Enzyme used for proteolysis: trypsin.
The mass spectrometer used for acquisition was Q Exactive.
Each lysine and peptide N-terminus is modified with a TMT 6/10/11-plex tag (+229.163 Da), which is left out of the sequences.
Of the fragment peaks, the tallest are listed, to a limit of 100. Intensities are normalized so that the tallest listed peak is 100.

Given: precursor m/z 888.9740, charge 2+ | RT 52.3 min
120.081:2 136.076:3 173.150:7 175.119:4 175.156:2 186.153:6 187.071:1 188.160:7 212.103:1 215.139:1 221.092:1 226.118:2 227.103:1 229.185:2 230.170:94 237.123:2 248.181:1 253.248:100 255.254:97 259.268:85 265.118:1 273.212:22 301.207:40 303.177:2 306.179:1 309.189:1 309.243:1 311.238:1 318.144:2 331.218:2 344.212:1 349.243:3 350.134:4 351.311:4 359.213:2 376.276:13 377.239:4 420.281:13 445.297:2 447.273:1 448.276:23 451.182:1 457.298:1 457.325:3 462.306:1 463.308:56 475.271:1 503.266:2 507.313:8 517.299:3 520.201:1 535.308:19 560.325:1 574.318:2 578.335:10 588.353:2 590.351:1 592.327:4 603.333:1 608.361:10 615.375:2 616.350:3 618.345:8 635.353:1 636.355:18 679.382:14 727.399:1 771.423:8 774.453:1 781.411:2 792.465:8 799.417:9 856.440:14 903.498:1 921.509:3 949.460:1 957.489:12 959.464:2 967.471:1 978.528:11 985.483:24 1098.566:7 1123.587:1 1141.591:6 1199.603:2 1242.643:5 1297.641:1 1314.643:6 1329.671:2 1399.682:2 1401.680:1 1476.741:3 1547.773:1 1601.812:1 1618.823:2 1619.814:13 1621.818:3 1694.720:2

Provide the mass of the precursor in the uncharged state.
The m/z less the proton mass (1.00728), all multiplied by 2, is 1775.933 Da.

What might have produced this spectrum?
#1 AFSTYGEITDSK - 99%

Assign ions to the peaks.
{"imm F": 120.081, "imm Y": 136.076, "internal GE": 187.071, "internal IT": 215.139, "internal YG": 221.092, "intact tag": 230.170, "internal TY-CO": 237.123, "internal TY": 265.118, "a_1": 273.212, "b_1": 301.207, "internal YGE": 350.134, "y_1": 376.276, "a_2": 420.281, "y_2-H2O": 445.297, "b_2": 448.276, "internal TYGE": 451.182, "y_2": 463.308, "a_3": 507.313, "b_3-H2O": 517.299, "b_3": 535.308, "y_3-H2O": 560.325, "y_3": 578.335, "a_4": 608.361, "b_4-H2O": 618.345, "b_4": 636.355, "y_4": 679.382, "a_5": 771.423, "y_5-H2O": 774.453, "b_5-H2O": 781.411, "y_5": 792.465, "b_5": 799.417, "b_6": 856.440, "y_6-H2O": 903.498, "y_6": 921.509, "a_7": 957.489, "b_7-H2O": 967.471, "y_7": 978.528, "b_7": 985.483, "b_8": 1098.566, "y_8-H2O": 1123.587, "y_8": 1141.591, "b_9": 1199.603, "y_9": 1242.643, "b_10": 1314.643, "y_10": 1329.671, "b_11": 1401.680, "y_11": 1476.741}

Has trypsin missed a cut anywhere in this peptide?
Missed sites: 0.

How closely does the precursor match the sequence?
Calculated m/z: 888.9746; error: -0.7 ppm.

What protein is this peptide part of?
RRM domain-containing protein (KIW84_074271, A0A9D4VTL5, Pisum sativum), residues 47 to 58.